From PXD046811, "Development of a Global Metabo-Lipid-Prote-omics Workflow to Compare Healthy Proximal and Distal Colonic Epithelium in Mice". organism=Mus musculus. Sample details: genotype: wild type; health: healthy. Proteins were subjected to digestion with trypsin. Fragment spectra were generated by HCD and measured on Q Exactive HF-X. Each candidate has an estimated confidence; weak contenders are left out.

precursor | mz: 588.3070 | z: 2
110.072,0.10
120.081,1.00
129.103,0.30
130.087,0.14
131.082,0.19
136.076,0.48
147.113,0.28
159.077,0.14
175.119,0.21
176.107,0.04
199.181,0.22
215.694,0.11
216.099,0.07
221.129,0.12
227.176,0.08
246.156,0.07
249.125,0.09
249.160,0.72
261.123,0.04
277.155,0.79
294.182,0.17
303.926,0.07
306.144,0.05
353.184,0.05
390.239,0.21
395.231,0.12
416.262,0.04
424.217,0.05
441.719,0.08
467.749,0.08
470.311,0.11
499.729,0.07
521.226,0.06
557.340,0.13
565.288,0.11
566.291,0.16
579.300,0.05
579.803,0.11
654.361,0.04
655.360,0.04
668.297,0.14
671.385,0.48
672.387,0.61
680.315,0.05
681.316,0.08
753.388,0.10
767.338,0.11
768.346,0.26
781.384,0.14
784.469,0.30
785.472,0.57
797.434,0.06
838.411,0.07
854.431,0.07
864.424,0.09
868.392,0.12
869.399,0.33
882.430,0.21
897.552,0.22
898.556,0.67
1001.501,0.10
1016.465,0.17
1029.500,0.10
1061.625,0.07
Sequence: RGFC(+57.02)FITFK
Probability correct: 0.99
PTMs: carbamidomethylation on C4
Calculated mass: 1174.5957 Da
Error: +3.2 ppm
Matched intensity: 32%
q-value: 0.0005
Organism: Mus musculus
Precursor neutral mass: 1174.599 Da
Order taken from the database: R1-C4
Ions assigned:
147.113 → y1
294.182 → y2
395.231 → y3
521.226 → b4
668.297 → b5
781.384 → b6
882.430 → b7
441.719 → b7++
1029.500 → b8
129.103 → y1-H2O
130.087 → y1-NH3
277.155 → y2-NH3
1001.501 → y8-H2O
864.424 → b7-H2O
753.388 → a6
854.431 → a7
579.300 → parent-H2O++
120.081 → F immonium
Probably mixed in: LYLINSPVVR, 2+, precursor 587.35. Ions: y1 175.119, b3 390.239, y4 470.311, y5 557.340, y6 671.385, y7 784.469, y8 897.552